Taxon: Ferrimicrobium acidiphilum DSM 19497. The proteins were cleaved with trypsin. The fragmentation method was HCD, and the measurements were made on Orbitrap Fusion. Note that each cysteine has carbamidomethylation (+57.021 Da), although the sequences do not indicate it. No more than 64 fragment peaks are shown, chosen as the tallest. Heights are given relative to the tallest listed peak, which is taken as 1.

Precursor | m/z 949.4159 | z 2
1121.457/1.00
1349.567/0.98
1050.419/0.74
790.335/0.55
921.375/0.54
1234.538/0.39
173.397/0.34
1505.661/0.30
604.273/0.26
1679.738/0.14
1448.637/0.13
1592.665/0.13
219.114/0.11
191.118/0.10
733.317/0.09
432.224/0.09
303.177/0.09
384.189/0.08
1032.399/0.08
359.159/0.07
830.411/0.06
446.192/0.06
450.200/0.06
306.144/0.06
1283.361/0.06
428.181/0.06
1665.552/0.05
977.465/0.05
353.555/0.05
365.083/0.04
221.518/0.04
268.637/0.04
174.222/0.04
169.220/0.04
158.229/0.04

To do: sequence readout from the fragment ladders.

The precursor, m/z 949.4159 with charge state 2+, has neutral mass 1896.817 Da.

y series, read from the C-terminus, beginning at water plus a proton (19.018):
y2 303.177: +284.159 = a gap that may be Q + R (this step gives no order)
y3 432.224: +129.047 = possibly E
y5 604.273: +172.049 = a gap that may be D + G (this step gives no order)
y6 733.317: +129.044 = E
y7 790.335: +57.018 = G
y8 921.375: +131.040 = M
y9 1050.419: +129.044 = E
y10 1121.457: +71.038 = A
y11 1234.538: +113.081 = L/I
y12 1349.567: +115.029 = D
y13 1448.637: +99.070 = V
y14 1505.661: +57.024 = G
y16 1679.738: +174.077 = possibly S + S
Last y -> MH+ (whole peptide): 218.09 = a gap that may be A + F, or A + M(+15.99), or M + S (this step gives no order)

b fragments, read from the N-terminus, starting with one proton (1.007):
b2 219.114: +218.107 = a gap that may be A + F (this step gives no order)
b3 306.144: +87.030 = S
b5 450.200: +144.056 = a gap that may be G + S (this step gives no order)
b 977.465: +527.265 = a stretch of undetermined residues

Between the cleavages of b 306.144 and y 1505.661, by the precursor mass: 87.03 = S

Partial sequence: <218.107>SSGVDLAEMGE<172.049><129.047><284.159>. Leu and Ile weigh the same, so both are written L.

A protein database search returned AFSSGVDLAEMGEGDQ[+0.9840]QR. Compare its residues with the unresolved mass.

218.107: AF, 218.106 by calculation
172.049: GD, 172.048 by calculation
129.047: Q[+0.9840], 129.043 by calculation
284.159: QR, 284.160 by calculation
Its calculated mass is 1896.816 Da, and the precursor gives 1896.817.

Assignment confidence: strong, 85%
Competing matches: AFSSGVDLAEMGEGDQQ[+0.9840]R (very weak, 10%)
Identified fragments (best match): 191.12 a2 | 219.11 b2 | 303.18 y2 | 306.14 b3 | 359.16 int. SGVD | 432.22 y3 | 450.20 b5 | 604.27 y5 | 733.32 y6 | 790.34 y7 | 830.41 b9-H2O | 921.38 y8 | 977.47 b10 | 1032.40 y9-H2O | 1050.42 y9 | 1121.46 y10 | 1234.54 y11 | 1349.57 y12 | 1448.64 y13 | 1505.66 y14 | 1679.74 y16